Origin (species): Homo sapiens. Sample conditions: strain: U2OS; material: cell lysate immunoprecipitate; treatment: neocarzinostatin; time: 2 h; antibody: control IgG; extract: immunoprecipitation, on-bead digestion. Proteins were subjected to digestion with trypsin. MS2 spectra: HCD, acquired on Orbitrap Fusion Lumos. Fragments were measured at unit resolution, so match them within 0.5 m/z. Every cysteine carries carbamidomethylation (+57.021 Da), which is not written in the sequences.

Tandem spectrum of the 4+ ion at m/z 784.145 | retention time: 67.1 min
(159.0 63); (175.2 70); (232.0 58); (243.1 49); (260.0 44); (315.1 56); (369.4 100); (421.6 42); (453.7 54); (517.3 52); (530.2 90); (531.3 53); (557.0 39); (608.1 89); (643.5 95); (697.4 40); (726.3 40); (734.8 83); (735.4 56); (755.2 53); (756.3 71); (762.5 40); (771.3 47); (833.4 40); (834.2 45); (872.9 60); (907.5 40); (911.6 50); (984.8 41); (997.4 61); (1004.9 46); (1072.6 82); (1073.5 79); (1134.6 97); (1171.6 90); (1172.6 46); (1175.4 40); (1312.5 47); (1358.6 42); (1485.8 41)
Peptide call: MQLDLHEPPLSQCVQWVDDAKLNQLR
Chance of being right: 99%
Alternatives: none
Elemental formula: C136H217N39O42S2
Theoretical neutral mass: 3132.5485 Da
Share of listed intensity explained: 35%
Bond coverage: 9 of 25
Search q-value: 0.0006
Organism: Homo sapiens
Precursor neutral mass: 3132.551 Da
Residues the ladder does not order: M1-Q2, L3-E7, P8-Q12, C13-V14, Q15-W16, D18-K21, N23-L25
Ions assigned: 159.0 (imm W), 175.2 (y1), 243.1 (b2-NH3), 260.0 (b2), 530.2 (y4), 643.5 (y5), 872.9 (y14++), 1072.6 (y9), 1134.6 (y19++), 1171.6 (y10), 1172.6 (y10 isotope), 1485.8 (y12)